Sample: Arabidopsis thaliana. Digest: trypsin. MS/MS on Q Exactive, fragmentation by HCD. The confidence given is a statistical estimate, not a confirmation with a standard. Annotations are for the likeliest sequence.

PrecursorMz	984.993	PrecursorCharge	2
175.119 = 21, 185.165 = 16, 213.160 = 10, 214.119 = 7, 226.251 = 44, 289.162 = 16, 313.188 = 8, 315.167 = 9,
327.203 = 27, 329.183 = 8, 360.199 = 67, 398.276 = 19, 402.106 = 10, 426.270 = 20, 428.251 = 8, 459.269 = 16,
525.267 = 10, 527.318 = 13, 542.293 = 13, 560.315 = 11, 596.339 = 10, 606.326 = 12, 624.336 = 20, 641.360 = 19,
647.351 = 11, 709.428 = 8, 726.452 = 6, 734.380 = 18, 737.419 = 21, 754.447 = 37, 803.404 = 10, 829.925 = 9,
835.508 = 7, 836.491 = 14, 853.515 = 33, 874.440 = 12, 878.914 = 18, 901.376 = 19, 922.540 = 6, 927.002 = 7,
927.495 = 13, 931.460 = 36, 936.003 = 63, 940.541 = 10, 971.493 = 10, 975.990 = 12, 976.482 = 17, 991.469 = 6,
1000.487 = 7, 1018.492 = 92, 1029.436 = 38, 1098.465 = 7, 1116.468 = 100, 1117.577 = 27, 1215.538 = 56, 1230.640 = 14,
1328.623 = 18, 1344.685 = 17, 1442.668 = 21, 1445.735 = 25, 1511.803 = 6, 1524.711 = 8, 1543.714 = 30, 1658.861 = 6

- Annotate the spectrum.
  * 1116.47 = y11+
* 1018.49 = y11-H3PO4+
* 360.20 = y3+
* 936.00 = prec-H3PO4++
* 1215.54 = y12+
* 1029.44 = y10+
* 754.45 = b8+
* 931.46 = y10-H3PO4+
* 853.52 = b9+
* 1543.71 = y15+
* 327.20 = b4+
* 1445.74 = y15-H3PO4+
* 737.42 = b8-NH3+
* 1442.67 = y14+
* 175.12 = y1+
* 624.34 = b7-NH3+
* 426.27 = b5+
* 641.36 = b7+
* 901.38 = y8+
* 398.28 = a5+
* 878.91 = y18++
* 1328.62 = y13+
* 734.38 = y7+
* 976.48 = prec-NH3++
* 1344.69 = y14-H3PO4+
* 289.16 = y2+
* 459.27 = y4+
* 185.17 = a2+
* 836.49 = b9-NH3+
* 1230.64 = y13-H3PO4+
* 527.32 = b6+
* 874.44 = y9-H3PO4+
* 975.99 = prec-H2O++
* 560.32 = y5+
* 647.35 = y6+
* 213.16 = b2+
* 803.40 = y8-H3PO4+
* 940.54 = b10+
* 315.17 = internal-VTN
* 829.93 = y18-H3PO4++
* 428.25 = internal-VTNL
* 329.18 = internal-TNL
* 313.19 = internal-VGGV
* 214.12 = internal-VGG
* 835.51 = b9-H2O+
* 1098.47 = y11-H2O+
* 726.45 = a8+
* 1511.80 = b17-H3PO4+
* 922.54 = b10-H2O+

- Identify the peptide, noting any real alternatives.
  LVGGVTNLVSGAS[+79.9663]SSTVANR
Posterior probability: 0.95

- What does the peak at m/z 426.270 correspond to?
  The annotation at m/z 426.270 is b5+, which stands for the first 5 residues (LVGGV), charge 1+.

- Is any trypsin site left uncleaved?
  Count: 0.

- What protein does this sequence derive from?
  Expressed protein (At2g30930, O80858), residues 110 to 129 (other genes whose proteins hold it: 2).